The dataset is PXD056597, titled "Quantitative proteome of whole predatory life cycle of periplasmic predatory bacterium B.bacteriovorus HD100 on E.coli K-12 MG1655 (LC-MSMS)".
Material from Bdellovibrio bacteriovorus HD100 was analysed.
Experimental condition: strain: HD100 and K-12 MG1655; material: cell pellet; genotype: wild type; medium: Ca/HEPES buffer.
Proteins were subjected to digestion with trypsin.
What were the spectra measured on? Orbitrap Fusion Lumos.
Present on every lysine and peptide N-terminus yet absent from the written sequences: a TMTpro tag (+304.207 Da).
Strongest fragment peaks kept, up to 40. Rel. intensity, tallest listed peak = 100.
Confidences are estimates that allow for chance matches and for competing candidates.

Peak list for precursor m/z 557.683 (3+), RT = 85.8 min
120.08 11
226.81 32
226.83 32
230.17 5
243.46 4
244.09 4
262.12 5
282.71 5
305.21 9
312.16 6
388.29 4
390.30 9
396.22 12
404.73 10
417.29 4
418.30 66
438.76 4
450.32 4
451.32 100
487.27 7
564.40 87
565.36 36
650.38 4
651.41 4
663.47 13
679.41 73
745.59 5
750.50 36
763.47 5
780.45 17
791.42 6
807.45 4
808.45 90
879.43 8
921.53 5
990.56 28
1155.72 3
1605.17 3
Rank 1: IFNEISVIK
How sure: 99%
Calculated mass: 1670.0264 Da
Matched intensity: 79%
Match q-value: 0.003
Source protein: Release factor glutamine methyltransferase (hemK, Q6MRK8)
Residues: 270-278
Species: Bdellovibrio bacteriovorus
Order not shown by the fragments: none
Ions assigned:
- y1, 451.32
- y2, 564.40
- y2++, 282.71
- y3, 663.47
- y4, 750.50
- b1, 418.30
- b2, 565.36
- b3, 679.41
- b4, 808.45
- b5, 921.53
- b4-NH3, 791.42
- b6-H2O, 990.56
- a1, 390.30
- a4, 780.45
- internal NE, 244.09
- internal FN, 262.12
- imm. F, 120.08
- intact tag, 305.21